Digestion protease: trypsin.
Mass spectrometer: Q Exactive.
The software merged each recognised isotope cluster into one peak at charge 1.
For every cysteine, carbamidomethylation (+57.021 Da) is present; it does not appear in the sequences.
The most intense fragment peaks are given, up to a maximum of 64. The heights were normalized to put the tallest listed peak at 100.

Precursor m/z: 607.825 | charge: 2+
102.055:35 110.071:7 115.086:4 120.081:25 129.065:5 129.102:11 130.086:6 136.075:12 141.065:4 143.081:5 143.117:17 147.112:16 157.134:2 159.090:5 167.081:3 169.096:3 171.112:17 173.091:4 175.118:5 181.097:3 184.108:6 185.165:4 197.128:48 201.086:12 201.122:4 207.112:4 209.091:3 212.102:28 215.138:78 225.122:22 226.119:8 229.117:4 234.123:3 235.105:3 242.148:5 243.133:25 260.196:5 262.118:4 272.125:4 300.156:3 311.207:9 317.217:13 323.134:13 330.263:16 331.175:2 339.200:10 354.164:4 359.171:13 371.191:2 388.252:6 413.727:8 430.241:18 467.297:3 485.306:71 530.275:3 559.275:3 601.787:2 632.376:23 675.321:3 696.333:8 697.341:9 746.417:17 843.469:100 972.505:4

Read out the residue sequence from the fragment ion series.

The 2+ precursor ion, m/z 607.825, has neutral mass 1213.635 Da.

y ions, from the C-terminus, starting at water plus a proton (19.018):
y1 147.112: +128.094 = K
y2 260.196: +113.084 = L/I
y3 317.217: +57.021 = G
y4 388.252: +71.035 = A
y5 485.306: +97.054 = P
y6 632.376: +147.070 = F
y7 746.417: +114.041 = N
y8 843.469: +97.052 = P
y9 972.505: +129.036 = E
Delta (MH+ - last y): 242.14 = a mass that would fit E + L/I, or K + N

What the steps support is (242.14 Da)EPNFPAGLK; they leave the rest open. L is written for L/I.

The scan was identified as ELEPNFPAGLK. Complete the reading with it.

242.14 = EL (calculated 242.127)
The peptide's calculated mass is 1213.634 Da.

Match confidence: almost certain
What each peak is: 843.469 = y8 | 215.138 = a2 | 485.306 = y5 | 102.055 = a1 | 212.102 = PN internal | 120.081 = Imm-F | 243.133 = b2 | 632.376 = y6 | 225.122 = b2-18 | 143.117 = GL-28 internal | 746.417 = y7 | 171.112 = GL internal | 147.112 = y1 | 359.171 = PNF internal | 317.217 = y3 | 129.102 = y1-18 | 339.200 = PAGL internal | 226.119 = PAG internal | 413.727 = y8-17^2 | 388.252 = y4 | 130.086 = y1-17 | 184.108 = PN-28 internal | 129.065 = AG internal | 242.148 = AGL internal | 260.196 = y2 | 972.505 = y9 | 262.118 = NF internal | 354.164 = b3-18 | 234.123 = NF-28 internal | 169.096 = PA internal